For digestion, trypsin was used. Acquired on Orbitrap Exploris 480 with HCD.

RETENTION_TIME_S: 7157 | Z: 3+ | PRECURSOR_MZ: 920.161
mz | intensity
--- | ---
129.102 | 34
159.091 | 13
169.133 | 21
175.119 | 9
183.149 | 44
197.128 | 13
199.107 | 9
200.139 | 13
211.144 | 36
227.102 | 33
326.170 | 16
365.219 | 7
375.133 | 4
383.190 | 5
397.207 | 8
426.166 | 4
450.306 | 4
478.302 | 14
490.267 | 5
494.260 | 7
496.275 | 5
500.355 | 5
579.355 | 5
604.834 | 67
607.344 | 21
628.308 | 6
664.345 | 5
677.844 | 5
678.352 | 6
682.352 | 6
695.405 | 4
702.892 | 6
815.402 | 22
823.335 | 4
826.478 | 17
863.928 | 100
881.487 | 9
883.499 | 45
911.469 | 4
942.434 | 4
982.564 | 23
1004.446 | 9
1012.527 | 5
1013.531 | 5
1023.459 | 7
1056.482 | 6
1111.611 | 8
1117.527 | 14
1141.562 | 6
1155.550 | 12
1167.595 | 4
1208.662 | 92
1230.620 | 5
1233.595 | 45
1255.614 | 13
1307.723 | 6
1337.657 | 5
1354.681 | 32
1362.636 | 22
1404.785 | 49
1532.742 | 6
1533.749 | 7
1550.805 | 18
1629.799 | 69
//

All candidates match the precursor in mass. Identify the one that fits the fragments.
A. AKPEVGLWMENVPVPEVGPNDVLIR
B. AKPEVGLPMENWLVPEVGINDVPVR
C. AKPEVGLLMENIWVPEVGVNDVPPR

Final answer: A, AKPEVGLWMENVPVPEVGPNDVLIR. Counting the matched b and y ions gives 22 for A, 3 for B and 3 for C.

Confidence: almost certain, 99%
Peak identities:
immonium W: 159.091
int. VP-CO: 169.133
y_1: 175.119
int. VP: 197.128
int. PE-CO: 199.107
b_2: 200.139
int. PE: 227.102
int. PEV: 326.170
y_6++: 365.219
int. MEN: 375.133
int. PEVG: 383.190
int. PEVGL: 496.275
y_4: 500.355
y_11++: 604.834
b_11++: 628.308
b_12++: 677.844
int. PEVGLW: 682.352
b_7: 695.405
y_13++: 702.892
y_7: 826.478
b_8: 881.487
y_8: 883.499
y_9: 982.564
b_9: 1012.527
b_9 isotope: 1013.531
y_10: 1111.611
b_10: 1141.562
y_11: 1208.662
b_11: 1255.614
y_12: 1307.723
b_12-NH3: 1337.657
b_12: 1354.681
y_13: 1404.785
b_14: 1550.805
Further peaks fit a co-eluting peptide: LPPGIEPISIMEEMQR/2 at m/z 920.47, with b_2 211.144, b_5 478.302, b_6 607.344, y_8 1023.459, y_10 1233.595, y_11 1362.636, y_13 1532.742, y_14 1629.799